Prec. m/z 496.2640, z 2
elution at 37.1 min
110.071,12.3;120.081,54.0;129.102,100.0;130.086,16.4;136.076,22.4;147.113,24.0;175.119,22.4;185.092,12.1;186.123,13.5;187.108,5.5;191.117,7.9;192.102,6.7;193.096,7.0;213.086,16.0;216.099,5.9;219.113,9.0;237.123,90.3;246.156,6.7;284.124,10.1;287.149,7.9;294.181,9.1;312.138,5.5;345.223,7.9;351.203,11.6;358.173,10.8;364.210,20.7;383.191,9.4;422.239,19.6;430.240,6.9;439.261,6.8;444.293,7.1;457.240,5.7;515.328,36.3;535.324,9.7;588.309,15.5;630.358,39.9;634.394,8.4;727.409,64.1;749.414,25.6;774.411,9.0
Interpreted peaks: 237.12 [a2], 727.41 [y7], 630.36 [y6], 515.33 [y5], 136.08 [Y immonium], 175.12 [y1], 364.21 [y7²⁺], 213.09 [internal PD], 185.09 [internal PD-CO], 284.12 [internal PDA], 383.19 [internal PDAV], 345.22 [y3], 444.29 [y4], 246.16 [y2]
Proposed peptide: TYPDAVVAR - high
Mods: none
Formula: C44H70N12O14
Precursor error: +0.0 ppm
Intensity explained: 47%
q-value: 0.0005
Species: Cupriavidus metallidurans
Termini: one end was not made by the enzyme
Stretches of unproven order: T1-Y2

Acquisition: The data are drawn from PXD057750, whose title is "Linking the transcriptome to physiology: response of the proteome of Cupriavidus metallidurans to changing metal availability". Species: Cupriavidus metallidurans CH34. For digestion, trypsin was used. Fragmentation was carried out by HCD, with Orbitrap Exploris 480 as the instrument.